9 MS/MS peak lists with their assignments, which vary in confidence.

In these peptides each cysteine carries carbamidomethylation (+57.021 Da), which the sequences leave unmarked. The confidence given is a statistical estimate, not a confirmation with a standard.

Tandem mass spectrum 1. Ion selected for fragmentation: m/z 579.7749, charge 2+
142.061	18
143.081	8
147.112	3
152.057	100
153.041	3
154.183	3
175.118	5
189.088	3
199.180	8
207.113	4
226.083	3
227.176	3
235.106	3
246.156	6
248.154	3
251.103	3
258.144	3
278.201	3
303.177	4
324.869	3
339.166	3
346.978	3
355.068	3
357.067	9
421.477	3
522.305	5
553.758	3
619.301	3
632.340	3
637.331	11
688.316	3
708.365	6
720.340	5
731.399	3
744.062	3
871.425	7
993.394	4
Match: ESAYADYLAR (prob. 95%)
Modifications: none
Explained intensity: 16%
Taxon: Caenorhabditis elegans
Marked peaks: 175.118 [y1]; 189.088 [a2]; 246.156 [y2]; 522.305 [y4]; 637.331 [y5]; 708.365 [y6]; 871.425 [y7]

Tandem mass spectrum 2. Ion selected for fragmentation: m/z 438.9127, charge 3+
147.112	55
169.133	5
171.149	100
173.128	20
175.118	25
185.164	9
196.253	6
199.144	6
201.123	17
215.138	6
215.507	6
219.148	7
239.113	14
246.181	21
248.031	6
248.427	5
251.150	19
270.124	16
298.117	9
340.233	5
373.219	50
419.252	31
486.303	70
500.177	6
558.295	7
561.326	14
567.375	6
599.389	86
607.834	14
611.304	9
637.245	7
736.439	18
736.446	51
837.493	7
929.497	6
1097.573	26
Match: not identified

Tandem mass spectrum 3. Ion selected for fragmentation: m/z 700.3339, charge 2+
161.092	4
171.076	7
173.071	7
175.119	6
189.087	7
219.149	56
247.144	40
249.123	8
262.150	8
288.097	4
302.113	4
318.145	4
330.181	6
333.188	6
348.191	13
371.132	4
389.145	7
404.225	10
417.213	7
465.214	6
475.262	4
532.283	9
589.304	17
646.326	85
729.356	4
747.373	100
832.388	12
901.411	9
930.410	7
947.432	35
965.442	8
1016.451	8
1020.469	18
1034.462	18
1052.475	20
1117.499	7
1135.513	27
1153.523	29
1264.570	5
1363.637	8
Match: unknown

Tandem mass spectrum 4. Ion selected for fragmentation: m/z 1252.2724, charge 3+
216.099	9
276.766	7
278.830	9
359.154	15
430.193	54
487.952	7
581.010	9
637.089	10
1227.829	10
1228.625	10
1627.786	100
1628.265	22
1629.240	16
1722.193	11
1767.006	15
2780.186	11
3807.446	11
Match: (ac)-TSQAAPTADIQEESQQTTVVGEPVDEFVHLQTTR (prob. 60%)
Marked peaks: 216.099 [internal SQ]; 359.154 [b3]; 430.193 [b4]; 1627.786 [y14]

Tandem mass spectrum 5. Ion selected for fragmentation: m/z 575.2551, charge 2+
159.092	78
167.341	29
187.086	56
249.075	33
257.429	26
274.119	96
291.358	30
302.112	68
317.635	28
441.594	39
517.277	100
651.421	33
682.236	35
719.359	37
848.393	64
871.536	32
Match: DWEAMPSWK (prob. 80%)
Marked peaks: 159.092 [imm. W]; 274.119 [a2]; 302.112 [b2]; 517.277 [y4]; 719.359 [y6]; 848.393 [y7]

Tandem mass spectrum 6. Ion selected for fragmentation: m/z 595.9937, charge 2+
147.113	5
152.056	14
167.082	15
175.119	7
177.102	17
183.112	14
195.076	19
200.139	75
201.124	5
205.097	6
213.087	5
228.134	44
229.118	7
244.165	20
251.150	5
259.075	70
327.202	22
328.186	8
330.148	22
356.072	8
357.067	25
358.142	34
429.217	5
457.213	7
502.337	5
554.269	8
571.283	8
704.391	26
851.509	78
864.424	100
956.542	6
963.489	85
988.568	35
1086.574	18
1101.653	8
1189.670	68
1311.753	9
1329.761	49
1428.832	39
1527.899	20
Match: not identified

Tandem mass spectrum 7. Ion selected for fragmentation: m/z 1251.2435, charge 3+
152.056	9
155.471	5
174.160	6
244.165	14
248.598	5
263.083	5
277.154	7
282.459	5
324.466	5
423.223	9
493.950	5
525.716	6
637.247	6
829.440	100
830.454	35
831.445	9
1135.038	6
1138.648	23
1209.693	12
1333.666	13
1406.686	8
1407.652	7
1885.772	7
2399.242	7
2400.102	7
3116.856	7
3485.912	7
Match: YLSCCSGLFEEDADEATASEHAVAPVIPPLDYPK (prob. 60%)
Marked peaks: 244.165 [y2]; 277.154 [b2]; 423.223 [internal PPLD]; 829.440 [y7]; 1138.648 [y10]; 1209.693 [y11]

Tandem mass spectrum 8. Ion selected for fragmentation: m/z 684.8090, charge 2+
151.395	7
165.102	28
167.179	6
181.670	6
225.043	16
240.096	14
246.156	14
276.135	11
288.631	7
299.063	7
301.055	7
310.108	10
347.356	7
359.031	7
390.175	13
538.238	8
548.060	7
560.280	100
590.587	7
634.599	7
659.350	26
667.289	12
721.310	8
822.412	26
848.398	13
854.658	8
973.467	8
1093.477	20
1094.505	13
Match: FQNMTEDEVQK (prob. 75%)
Marked peaks: 276.135 [b2]; 390.175 [b3]; 538.238 [y9-H2O 2+]; 848.398 [y7]; 1093.477 [y9]

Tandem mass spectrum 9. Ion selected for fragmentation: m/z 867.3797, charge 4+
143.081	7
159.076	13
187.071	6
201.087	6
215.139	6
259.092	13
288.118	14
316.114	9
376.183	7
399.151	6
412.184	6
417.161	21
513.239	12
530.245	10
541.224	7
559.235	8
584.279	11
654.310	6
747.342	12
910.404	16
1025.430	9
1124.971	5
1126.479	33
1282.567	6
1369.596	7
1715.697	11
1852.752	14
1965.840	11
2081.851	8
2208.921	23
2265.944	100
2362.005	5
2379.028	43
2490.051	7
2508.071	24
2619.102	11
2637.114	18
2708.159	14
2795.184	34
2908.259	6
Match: AATGEEISAEELGGADLHCGESGVTDYYAHNDK (prob. 99%)
Modifications: only the fixed ones
Explained intensity: 95%
Taxon: Caenorhabditis elegans
Marked peaks: 143.081 [b2]; 159.076 [internal TG]; 187.071 [internal GE]; 201.087 [internal AE]; 259.092 [internal EE]; 288.118 [internal TGE]; 316.114 [internal GEE]; 376.183 [y3]; 412.184 [b5-H2O]; 417.161 [internal TGEE]; 513.239 [y4]; 541.224 [b6-H2O]; 559.235 [b6]; 584.279 [y5]; 654.310 [b7-H2O]; 747.342 [y6]; 910.404 [y7]; 1025.430 [y8]; 1124.971 [y21-NH3 2+]; 1126.479 [y9]; 1282.567 [y11]; 1369.596 [y12]; 1715.697 [y15]; 1852.752 [y16]; 1965.840 [y17]; 2208.921 [y20]; 2265.944 [y21]; 2362.005 [y22-NH3]; 2379.028 [y22]; 2490.051 [y23-H2O]; 2508.071 [y23]; 2619.102 [y24-H2O]; 2637.114 [y24]; 2708.159 [y25]; 2795.184 [y26]; 2908.259 [y27]

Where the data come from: Sampled organism(s): Caenorhabditis elegans. Digestion of the proteins employed trypsin. Which instrument? Q Exactive. Fragment m/z values are singly charged equivalents where a charge could be assigned, and as recorded otherwise.